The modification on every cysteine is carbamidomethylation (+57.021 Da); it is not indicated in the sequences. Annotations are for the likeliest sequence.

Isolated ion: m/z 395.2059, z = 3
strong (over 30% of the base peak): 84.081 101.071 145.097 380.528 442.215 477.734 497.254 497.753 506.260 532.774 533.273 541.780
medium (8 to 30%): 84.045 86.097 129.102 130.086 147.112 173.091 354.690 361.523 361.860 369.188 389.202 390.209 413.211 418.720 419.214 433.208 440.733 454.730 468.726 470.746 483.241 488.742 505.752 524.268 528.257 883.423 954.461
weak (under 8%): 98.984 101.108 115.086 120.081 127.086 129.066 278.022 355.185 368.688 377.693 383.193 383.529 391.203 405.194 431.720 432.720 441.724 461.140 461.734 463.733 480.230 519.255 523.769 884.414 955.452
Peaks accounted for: y1 +K (147.11), y8 2+ (470.75), y9 2+ +A (506.26), y10 2+ +A (541.78), y10 3+ (361.52), b2 +TA (173.09), b4 +AF (391.20), y1-H2O (129.10), y1-NH3 (130.09), y8-H2O 2+ (461.73), y9-H2O 2+ (497.25), y9-NH3 2+ (497.75), y10-H2O 2+ (532.77), y10-NH3 2+ (533.27), a2 (145.10), prec-H2O 3+ (389.20), Imm-K-NH3 (84.08), Imm-L/I (86.10), Imm-K (101.11), Imm-F (120.08)
Rank 1: TAAFGIPLVEK + a calcium ion in place of two protons (+37.947 Da) (site open) - good
From protein: DEAD-box ATP-dependent RNA helicase CshA (cshA, A0ABM5M4I0)
Position in protein: 54-64
Observed mass: 1182.596 Da

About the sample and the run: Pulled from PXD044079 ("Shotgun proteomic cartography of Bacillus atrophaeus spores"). The sample is from Bacillus atrophaeus ATCC 9372. Experimental condition: strain: ATCC 9372; material: spores; extract: SDS-PAGE single band, trypsin digest. Digest: trypsin. The mass spectrometer used for acquisition was Q Exactive HF.